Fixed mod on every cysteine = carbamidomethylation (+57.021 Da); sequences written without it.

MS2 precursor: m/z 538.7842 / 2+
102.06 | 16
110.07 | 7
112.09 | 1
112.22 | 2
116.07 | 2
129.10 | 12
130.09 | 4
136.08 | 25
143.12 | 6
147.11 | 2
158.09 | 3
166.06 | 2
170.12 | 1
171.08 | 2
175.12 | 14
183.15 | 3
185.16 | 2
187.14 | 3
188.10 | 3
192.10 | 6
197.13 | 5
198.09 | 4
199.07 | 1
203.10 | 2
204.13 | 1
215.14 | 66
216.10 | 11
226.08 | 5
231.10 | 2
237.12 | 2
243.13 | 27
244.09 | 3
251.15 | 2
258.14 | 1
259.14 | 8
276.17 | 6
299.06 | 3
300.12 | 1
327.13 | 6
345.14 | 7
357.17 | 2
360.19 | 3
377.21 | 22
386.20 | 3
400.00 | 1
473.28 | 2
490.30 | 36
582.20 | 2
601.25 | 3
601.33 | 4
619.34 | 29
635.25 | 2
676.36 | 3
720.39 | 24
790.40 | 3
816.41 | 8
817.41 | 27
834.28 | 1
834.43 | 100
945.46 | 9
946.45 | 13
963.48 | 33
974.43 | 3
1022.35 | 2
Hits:
#1 LENTELTTR	near certain
Modifications: none | Chemical formula: C44H77N13O18 | Calculated mass: 1075.5510 Da | Explained intensity: 80% | Bonds covered: 8 of 8 | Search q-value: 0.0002 | Neutral mass: 1075.554 Da | Stretches of unproven order: none
Fragment assignments:
102.06  immonium E
112.09  immonium R-NH3
158.09  y1-NH3
175.12  y1
188.10  int NT-CO
198.09  int NT-H2O
203.10  int TT
215.14  a2
216.10  int NT
226.08  int EN-H2O
231.10  int TE
243.13  b2
244.09  int EN
259.14  y2-NH3
276.17  y2
327.13  int ENT-H2O
345.14  int ENT
357.17  b3
360.19  y3-NH3
377.21  y3
490.30  y4
601.33  y5-H2O
619.34  y5
720.39  y6
816.41  y7-H2O
817.41  y7-NH3
834.43  y7
945.46  y8-H2O
946.45  y8-NH3
963.48  y8

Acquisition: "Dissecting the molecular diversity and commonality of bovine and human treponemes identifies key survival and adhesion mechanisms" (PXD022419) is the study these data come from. Digestion of the proteins employed trypsin. Instrument of acquisition: Q Exactive.